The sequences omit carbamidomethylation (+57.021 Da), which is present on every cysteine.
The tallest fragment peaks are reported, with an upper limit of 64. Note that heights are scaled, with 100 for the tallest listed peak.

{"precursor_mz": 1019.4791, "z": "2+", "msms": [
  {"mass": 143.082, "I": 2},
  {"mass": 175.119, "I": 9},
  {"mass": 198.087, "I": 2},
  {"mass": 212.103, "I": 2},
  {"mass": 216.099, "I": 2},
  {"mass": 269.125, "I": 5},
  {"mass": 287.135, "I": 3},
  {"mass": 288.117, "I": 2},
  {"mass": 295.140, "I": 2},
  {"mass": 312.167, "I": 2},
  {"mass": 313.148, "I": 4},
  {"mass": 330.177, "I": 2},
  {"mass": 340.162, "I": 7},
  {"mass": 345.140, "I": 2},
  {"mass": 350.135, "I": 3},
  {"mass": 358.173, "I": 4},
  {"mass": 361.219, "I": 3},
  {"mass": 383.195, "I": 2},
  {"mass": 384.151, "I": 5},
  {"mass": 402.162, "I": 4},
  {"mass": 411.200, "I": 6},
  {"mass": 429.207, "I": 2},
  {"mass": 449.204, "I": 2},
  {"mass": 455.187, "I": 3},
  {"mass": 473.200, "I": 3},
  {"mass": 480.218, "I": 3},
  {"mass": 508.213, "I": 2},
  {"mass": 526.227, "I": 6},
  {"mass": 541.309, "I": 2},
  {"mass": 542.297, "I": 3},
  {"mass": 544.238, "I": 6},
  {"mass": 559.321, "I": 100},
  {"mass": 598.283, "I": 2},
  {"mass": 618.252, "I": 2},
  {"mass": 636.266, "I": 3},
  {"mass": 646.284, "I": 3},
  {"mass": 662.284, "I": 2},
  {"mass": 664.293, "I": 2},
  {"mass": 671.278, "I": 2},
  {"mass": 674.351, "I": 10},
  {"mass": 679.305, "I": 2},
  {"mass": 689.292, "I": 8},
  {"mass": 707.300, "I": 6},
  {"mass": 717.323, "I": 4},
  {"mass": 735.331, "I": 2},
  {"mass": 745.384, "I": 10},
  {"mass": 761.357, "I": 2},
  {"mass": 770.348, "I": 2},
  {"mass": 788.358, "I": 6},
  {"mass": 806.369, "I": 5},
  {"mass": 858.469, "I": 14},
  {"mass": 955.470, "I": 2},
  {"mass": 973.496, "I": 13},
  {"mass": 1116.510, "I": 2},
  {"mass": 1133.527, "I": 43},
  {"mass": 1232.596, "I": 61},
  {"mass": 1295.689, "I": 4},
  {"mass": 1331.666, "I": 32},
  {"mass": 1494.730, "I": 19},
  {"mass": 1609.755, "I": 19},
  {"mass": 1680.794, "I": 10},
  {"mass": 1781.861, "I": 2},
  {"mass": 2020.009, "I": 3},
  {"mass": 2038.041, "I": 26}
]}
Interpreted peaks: 175.119 = y(1), 361.219 = y(3), 559.321 = y(5), 674.351 = y(6), 745.384 = y(7), 858.469 = y(8), 973.496 = y(9), 1133.527 = y(10), 1232.596 = y(11), 1331.666 = y(12), 1494.730 = y(13), 1609.755 = y(14), 1680.794 = y(15), 143.082 = b(2), 358.173 = b(5), 429.207 = b(6), 544.238 = b(7), 707.300 = b(8), 806.369 = b(9), 541.309 = y(5)-H2O, 542.297 = y(5)-NH3, 1116.510 = y(10)-NH3, 340.162 = b(5)-H2O, 411.200 = b(6)-H2O, 526.227 = b(7)-H2O, 689.292 = b(8)-H2O, 788.358 = b(9)-H2O, 330.177 = a(5), 679.305 = a(8), 198.087 = internal-GGT-H2O, 216.099 = internal-GGT, 287.135 = internal-AGGT, 288.117 = internal-TAD, 345.140 = internal-GTAD, 350.135 = internal-ADY, 449.204 = internal-ADYV
Putative peptide: AAGGTADYVVCDLADPTSVR, probability 0.99
Monoisotopic mass: 2036.9473 Da
Precursor mass error: -1.8 ppm
Explained intensity: 81%
Cleavages seen: 14 of 19
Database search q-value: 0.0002
Organism: Streptomyces rimosus
Precursor neutral mass: 2036.944 Da

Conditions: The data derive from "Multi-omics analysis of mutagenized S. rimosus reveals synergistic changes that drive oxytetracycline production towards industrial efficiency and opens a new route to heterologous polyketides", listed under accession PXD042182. The sample comes from Streptomyces rimosus subsp. rimosus. The sample: material: cells. Protein digestion was performed with trypsin. Instrument: Q Exactive HF. The peak lists were processed by MaxQuant, which moves fragments of known charge to their 1+ m/z.